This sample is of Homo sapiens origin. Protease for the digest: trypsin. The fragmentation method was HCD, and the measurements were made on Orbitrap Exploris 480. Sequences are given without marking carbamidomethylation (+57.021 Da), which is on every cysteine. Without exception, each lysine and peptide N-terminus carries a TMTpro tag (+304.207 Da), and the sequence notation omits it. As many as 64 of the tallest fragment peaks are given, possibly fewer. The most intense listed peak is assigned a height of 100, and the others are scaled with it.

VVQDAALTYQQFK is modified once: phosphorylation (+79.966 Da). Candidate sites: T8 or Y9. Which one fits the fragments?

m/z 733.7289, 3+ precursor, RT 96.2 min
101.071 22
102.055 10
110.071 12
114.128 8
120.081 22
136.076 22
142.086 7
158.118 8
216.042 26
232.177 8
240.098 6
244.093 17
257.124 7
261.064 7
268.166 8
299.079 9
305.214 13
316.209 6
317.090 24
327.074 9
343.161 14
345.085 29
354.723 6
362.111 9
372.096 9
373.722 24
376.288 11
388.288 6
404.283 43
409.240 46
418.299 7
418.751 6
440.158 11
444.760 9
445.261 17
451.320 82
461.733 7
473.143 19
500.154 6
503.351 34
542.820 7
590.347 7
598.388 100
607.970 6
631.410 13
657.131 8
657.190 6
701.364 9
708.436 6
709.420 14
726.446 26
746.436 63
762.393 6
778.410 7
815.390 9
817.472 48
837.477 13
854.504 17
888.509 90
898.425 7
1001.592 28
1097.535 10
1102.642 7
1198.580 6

The observation of y_5 at 1097.535 and b_8 at 1102.642 is consistent with Y9 and inconsistent with T8. The residue carrying it is Y9: VVQDAALTY(ph)QQFK.

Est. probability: 99%
Marked peaks:
101.071,Q immonium
120.081,F immonium
136.076,Y immonium
216.042,Y(ph) immonium
244.093,internal QD
257.124,internal QQ
305.214,tag ion
317.090,internal TY(ph)-CO
327.074,internal TY(ph)-H2O
343.161,internal VQD
345.085,internal TY(ph)
372.096,internal Y(ph)Q
376.288,a_1
404.283,b_1
451.320,y_1
473.143,internal TY(ph)Q
500.154,internal Y(ph)QQ
503.351,b_2
598.388,y_2
631.410,b_3
708.436,y_3-H2O
709.420,y_3-NH3
726.446,y_3
746.436,b_4
817.472,b_5
837.477,y_4-NH3
854.504,y_4
888.509,b_6
1001.592,b_7
1097.535,y_5
1102.642,b_8
1198.580,y_6